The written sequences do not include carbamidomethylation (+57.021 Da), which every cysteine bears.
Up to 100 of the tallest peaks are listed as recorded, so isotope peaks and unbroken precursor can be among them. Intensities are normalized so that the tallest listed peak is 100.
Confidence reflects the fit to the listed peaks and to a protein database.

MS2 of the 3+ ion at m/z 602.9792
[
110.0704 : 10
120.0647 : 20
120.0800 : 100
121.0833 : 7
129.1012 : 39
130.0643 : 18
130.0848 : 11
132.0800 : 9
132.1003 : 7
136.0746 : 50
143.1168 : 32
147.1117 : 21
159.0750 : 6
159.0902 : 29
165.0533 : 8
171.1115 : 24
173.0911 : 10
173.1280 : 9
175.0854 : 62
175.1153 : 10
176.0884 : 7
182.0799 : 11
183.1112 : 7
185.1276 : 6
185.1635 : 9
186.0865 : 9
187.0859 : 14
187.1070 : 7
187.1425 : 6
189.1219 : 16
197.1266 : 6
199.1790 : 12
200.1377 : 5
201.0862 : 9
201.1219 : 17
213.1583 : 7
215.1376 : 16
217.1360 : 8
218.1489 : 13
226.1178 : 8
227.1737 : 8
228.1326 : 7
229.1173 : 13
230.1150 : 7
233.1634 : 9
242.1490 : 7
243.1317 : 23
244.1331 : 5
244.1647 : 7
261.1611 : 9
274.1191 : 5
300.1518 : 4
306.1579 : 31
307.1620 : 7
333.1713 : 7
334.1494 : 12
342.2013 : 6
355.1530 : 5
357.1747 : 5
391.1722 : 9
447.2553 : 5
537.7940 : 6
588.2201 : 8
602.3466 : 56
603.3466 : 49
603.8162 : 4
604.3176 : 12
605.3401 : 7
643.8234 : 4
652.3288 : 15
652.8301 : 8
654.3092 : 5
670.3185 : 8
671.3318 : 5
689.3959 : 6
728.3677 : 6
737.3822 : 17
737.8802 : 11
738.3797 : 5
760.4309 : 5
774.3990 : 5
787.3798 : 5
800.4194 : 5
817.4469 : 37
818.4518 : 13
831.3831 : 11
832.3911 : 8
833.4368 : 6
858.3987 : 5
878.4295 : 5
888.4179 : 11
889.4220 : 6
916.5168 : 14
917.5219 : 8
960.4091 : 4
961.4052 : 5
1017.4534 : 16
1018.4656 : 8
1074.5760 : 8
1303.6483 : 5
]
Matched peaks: y1 +K at 147.1117, y4 +NSV at 447.2553, y6 +NK at 689.3959, y7 +A at 760.4309, y8 +G at 817.4469, y9 +V at 916.5168, y11 +GT at 1074.5760, y11++ at 537.7940, y14 +GGD at 1303.6483, y14++ at 652.3288, y16++ +GL at 737.3822, b2 +FW at 334.1494, b3 +G at 391.1722, y1-H2O at 129.1012, y1-NH3 at 130.0848, y8-NH3 at 800.4194, y14-NH3++ at 643.8234, y16-H2O++ at 728.3677, a2 at 306.1579, internal GLG at 228.1326, F immonium at 120.0800, W immonium at 159.0902, F immonium M+1 at 121.0833, a2 M+1 at 307.1620, y14++ M+1 at 652.8301, y16++ M+1 at 737.8802, y16++ M+2 at 738.3797, y8 M+1 at 818.4518, y9 M+1 at 917.5219
What it could be:
#1 FWGLGGDGTVGANKNSVK (0.99)
Mods: none; Share of listed intensity explained: 35%; Bond coverage: 10 of 17; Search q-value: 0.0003; Measured neutral mass: 1805.916 Da

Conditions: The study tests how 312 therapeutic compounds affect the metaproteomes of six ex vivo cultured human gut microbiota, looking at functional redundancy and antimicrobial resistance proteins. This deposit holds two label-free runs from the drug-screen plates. Protease: trypsin. The instrument was Orbitrap Exploris 480, and the fragmentation method was HCD.